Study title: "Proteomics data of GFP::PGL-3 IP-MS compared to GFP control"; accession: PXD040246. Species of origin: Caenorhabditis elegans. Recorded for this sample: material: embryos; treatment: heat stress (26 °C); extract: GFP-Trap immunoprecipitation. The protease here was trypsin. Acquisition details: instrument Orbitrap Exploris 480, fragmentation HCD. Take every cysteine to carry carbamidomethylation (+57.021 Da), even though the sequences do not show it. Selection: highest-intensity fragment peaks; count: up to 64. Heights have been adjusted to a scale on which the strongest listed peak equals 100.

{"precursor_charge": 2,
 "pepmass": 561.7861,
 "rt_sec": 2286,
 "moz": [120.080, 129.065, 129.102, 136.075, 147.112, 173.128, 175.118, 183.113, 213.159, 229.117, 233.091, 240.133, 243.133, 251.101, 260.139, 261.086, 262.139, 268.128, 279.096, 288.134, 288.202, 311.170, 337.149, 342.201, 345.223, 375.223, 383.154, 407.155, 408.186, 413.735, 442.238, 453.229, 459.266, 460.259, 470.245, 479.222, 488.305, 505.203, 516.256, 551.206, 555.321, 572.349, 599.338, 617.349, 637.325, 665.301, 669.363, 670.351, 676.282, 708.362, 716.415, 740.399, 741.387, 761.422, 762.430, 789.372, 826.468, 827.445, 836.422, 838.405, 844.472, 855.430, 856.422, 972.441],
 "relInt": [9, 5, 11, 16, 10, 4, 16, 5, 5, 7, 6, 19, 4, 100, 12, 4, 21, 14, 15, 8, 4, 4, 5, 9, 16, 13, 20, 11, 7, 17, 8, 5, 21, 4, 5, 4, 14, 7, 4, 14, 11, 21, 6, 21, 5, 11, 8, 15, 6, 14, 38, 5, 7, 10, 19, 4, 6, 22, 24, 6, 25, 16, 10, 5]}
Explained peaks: 129.102 is y1-H2O, 136.075 is Imm-Y, 147.112 is y1, 229.117 is int(VE), 243.133 is int(EL), 251.101 is a2, 261.086 is b2-H2O, 262.139 is y2, 279.096 is b2, 342.201 is int(VEL), 375.223 is y3, 407.155 is b3, 413.735 is y7-H2O 2+, 488.305 is y4, 599.338 is y5-H2O, 617.349 is y5, 716.415 is y6, 826.468 is y7-H2O, 827.445 is y7-NH3, 844.472 is y7
Likeliest peptide: DYQVELLDK, probability 0.99
Calculated mass: 1121.5605 Da; Mass error: -2.5 ppm; Explained intensity: 46%; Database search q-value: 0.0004; Source protein: Endoribonuclease dcr-1 (dcr-1, P34529); Residues: 15-23; Protein's organism: Caenorhabditis elegans; Neutral mass: 1121.558 Da